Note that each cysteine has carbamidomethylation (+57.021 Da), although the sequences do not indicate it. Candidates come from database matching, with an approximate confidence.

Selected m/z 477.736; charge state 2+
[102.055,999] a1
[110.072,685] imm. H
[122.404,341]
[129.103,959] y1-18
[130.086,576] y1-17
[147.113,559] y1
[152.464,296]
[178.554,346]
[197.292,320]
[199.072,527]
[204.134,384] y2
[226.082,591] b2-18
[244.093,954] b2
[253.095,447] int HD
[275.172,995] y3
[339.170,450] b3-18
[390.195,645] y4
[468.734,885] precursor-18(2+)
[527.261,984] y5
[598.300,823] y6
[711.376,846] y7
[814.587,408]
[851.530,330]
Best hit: ENLAHDAGK 99%
Explained intensity: 82%; Bond coverage: 7 of 8; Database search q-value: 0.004; Protein match: Uncharacterized protein (BV898_03091, A0A1W0X6C5); Location: 77-85

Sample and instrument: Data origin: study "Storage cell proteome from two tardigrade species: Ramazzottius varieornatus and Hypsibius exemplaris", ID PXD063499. Species listed for the study: Ramazzottius varieornatus and Hypsibius exemplaris. Recorded for this sample: material: storage cells; treatment: starved 48 h. The digesting enzyme was trypsin. Measured on Orbitrap Exploris 480 (HCD).